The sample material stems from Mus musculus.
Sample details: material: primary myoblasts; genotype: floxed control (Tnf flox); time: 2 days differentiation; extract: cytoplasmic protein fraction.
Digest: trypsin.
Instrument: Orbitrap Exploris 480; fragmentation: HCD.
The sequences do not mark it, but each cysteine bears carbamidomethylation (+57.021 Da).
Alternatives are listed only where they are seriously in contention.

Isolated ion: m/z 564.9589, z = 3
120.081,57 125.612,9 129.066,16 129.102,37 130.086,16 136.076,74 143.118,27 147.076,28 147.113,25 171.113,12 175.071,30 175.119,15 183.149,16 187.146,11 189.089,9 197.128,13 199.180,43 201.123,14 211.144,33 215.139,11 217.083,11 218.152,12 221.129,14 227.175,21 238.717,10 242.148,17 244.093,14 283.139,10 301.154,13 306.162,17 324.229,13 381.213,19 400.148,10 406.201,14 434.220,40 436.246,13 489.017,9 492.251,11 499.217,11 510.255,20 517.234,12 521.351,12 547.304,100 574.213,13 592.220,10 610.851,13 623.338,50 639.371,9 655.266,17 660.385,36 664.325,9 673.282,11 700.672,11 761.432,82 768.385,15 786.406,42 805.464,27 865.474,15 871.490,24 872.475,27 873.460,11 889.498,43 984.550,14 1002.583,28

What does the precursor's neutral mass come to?
Result 1691.855 Da; calc: (m/z − 1.00728) × 3.

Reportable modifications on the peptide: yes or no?
Modifications to report: none.

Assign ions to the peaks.
547.304 (y4); 761.432 (y6); 889.498 (y7); 434.220 (y3); 660.385 (y5); 175.071 (b2); 1002.583 (y8); 147.076 (a2); 872.475 (y7-NH3); 871.490 (y7-H2O); 381.213 (y6^2+); 306.162 (y2); 175.119 (y1); 244.093 (b3-H2O); 984.550 (y8-H2O); 436.246 (y7-H2O^2+); 574.213 (b6-H2O); 673.282 (b7-H2O); 592.220 (b6)

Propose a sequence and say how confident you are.
SSSENSVLQTLLQMR (confidence 0.99)

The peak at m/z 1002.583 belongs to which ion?
The peak at m/z 1002.583 is the ion y8, which here means the last 8 residues (LQTLLQMR), charge 1+.

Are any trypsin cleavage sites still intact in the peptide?
Count: 0.

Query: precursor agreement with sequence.
Calculated m/z 564.9577 implies an error of +2.1 ppm.